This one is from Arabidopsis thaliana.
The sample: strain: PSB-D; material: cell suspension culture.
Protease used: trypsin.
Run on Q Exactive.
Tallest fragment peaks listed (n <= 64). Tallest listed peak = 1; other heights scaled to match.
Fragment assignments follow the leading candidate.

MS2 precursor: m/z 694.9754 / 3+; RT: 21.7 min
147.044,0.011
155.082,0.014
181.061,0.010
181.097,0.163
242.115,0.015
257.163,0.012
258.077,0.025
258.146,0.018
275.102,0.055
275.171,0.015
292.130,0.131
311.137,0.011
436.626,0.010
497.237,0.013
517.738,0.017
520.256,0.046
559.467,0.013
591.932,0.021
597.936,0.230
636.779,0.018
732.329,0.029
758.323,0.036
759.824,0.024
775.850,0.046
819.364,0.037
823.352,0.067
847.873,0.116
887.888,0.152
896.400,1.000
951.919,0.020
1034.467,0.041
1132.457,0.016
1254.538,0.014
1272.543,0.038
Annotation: y(2)+ 275.171, y(4)+ 520.256, y(8)+ 1034.467, y(8)++ 517.738, y(12)++ 732.329, y(13)++ 775.850, y(14)++ 819.364, y(16)++ 896.400, y(16)+++ 597.936, b(2)+ 292.130, y(2)-H2O+ 257.163, y(2)-NH3+ 258.146, y(16)-NH3++ 887.888, y(17)-NH3++ 951.919, b(2)-NH3+ 275.102, int(PG) 155.082, int(PGS) 242.115
Possible identities:
* YQPGSSSVQDNREDMNQK (90%)
Mods: none
Calculated monoisotopic mass: 2081.9072 Da
Precursor error: -1.4 ppm